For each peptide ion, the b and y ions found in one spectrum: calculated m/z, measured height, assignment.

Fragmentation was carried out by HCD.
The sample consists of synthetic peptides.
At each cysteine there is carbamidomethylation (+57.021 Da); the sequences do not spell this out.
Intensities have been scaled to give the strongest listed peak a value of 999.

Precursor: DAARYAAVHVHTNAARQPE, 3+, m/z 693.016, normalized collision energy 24
245.113 <500> "y2"
478.241 <500> "b9++"
512.252 <999> "y9++"
596.305 <500> "b11++"

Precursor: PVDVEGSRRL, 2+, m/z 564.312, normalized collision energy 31
197.128 <200> "b2"
294.682 <120> "y5++"
312.155 <230> "b3"
408.738 <999> "y7++"
411.224 <60> "b4"
466.251 <120> "y8++"
498.765 <160> "b9++"
515.786 <110> "y9++"
540.266 <80> "b5"
588.358 <130> "y5"
717.400 <60> "y6"
931.496 <90> "y8"

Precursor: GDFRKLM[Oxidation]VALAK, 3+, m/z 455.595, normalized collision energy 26
147.113 <999> "y1"
173.056 <133> "b2"
218.150 <266> "y2"
331.234 <67> "y3"
359.206 <200> "b6++"
381.233 <133> "y7++"
402.271 <266> "y4"
432.723 <133> "b7++"
482.258 <200> "b8++"
501.340 <266> "y5"
517.776 <533> "b9++"
574.318 <533> "b10++"
596.865 <200> "y10++"
604.320 <133> "b5"
609.837 <466> "b11++"
648.375 <67> "y6"

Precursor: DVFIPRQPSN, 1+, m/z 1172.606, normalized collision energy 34
215.103 <200> "b2"
220.093 <50> "y2"
317.146 <270> "y3"
362.171 <649> "b3"
445.204 <120> "y4"
475.255 <120> "b4"
698.358 <410> "y6"
728.409 <440> "b6"
811.442 <90> "y7"
856.468 <260> "b7"
958.510 <60> "y8"
1040.552 <480> "b9"
1057.579 <999> "y9"

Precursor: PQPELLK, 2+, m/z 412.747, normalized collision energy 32
147.113 <320> "y1"
226.119 <599> "b2"
260.197 <160> "y2"
373.281 <180> "y3"
452.214 <100> "b4"
502.324 <60> "y4"
565.298 <100> "b5"
599.376 <999> "y5"
727.435 <40> "y6"

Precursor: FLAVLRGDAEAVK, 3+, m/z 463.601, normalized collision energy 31
147.113 <170> "y1"
246.181 <60> "y2"
261.160 <110> "b2"
317.218 <40> "y3"
332.197 <20> "b3"
479.769 <40> "y9++"
517.298 <30> "y5"
529.304 <110> "y10++"
564.822 <999> "y11++"
621.364 <250> "y12++"

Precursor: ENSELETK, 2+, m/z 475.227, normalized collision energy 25
147.113 <240> "y1"
244.093 <130> "b2"
248.160 <809> "y2"
353.685 <110> "y6++"
377.203 <669> "y3"
490.287 <999> "y4"
619.330 <380> "y5"
706.362 <909> "y6"
820.405 <100> "y7"

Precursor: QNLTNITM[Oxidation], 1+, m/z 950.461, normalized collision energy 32
166.053 <300> "y1"
243.109 <440> "b2"
267.101 <999> "y2"
356.193 <519> "b3"
457.241 <290> "b4"
571.283 <260> "b5"
684.367 <170> "b6"

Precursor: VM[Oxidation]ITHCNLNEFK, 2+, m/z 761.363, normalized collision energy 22
147.113 <400> "y1"
247.111 <599> "b2"
294.181 <999> "y2"
360.195 <400> "b3"
423.224 <200> "y3"
461.243 <300> "b4"
531.245 <100> "y8++"
537.267 <200> "y4"
550.255 <100> "b9++"
581.769 <100> "y9++"
598.302 <300> "b5"
614.776 <500> "b10++"
638.311 <899> "y10++"
688.310 <100> "b11++"
711.829 <500> "y11++"
764.394 <200> "y6"
924.424 <599> "y7"
985.459 <300> "b8"
1061.483 <599> "y8"
1099.502 <200> "b9"
1162.531 <599> "y9"
1228.545 <999> "b10"
1275.615 <599> "y10"
1375.613 <400> "b11"